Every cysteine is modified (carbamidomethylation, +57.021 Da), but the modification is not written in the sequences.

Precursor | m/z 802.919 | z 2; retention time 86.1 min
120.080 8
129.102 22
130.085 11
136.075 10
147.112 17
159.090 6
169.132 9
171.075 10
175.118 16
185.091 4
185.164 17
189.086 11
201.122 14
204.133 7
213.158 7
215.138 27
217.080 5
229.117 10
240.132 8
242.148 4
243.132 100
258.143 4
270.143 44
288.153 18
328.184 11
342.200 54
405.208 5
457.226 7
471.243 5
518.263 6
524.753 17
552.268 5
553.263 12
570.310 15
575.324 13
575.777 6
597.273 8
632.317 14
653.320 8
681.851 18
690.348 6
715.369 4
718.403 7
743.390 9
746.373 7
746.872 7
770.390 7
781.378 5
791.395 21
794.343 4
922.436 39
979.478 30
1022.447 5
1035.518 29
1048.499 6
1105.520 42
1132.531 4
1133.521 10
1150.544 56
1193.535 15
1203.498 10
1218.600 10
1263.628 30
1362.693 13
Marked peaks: [(147.112, "y1+"), (204.133, "y2+"), (575.324, "y5+"), (690.348, "y6+"), (791.395, "y7+"), (922.436, "y8+"), (1035.518, "y9+"), (518.263, "y9++"), (1150.544, "y10+"), (575.777, "y10++"), (1263.628, "y11+"), (632.317, "y11++"), (1362.693, "y12+"), (681.851, "y12++"), (746.373, "y13++"), (243.132, "b2+"), (342.200, "b3+"), (570.310, "b5+"), (129.102, "y1-H2O+"), (130.085, "y1-NH3+"), (288.153, "y3-NH3+"), (1132.531, "y10-H2O+"), (1133.521, "y10-NH3+"), (215.138, "a2+"), (185.164, "internal VI-CO"), (189.086, "internal TD-CO"), (201.122, "internal EV-CO"), (213.158, "internal VI"), (217.080, "internal TD"), (229.117, "internal EV"), (328.184, "internal VID"), (457.226, "internal EVID"), (746.872, "y13++ 13C")]
Putative peptide: IEVIDIMTDRNTGK, probability 99%
Elemental formula: C67H117N19O24S | Calculated monoisotopic mass: 1603.8240 Da | Matched intensity: 65% | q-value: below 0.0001 | Species: Sparus aurata | Observed mass: 1603.823 Da | Stretches of unproven order: R10-T12

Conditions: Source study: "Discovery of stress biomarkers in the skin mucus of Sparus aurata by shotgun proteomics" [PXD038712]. The sample comes from Sparus aurata. Sample details: material: skin mucus; treatment: hypoxia. Protease: trypsin. Data were collected on Q Exactive.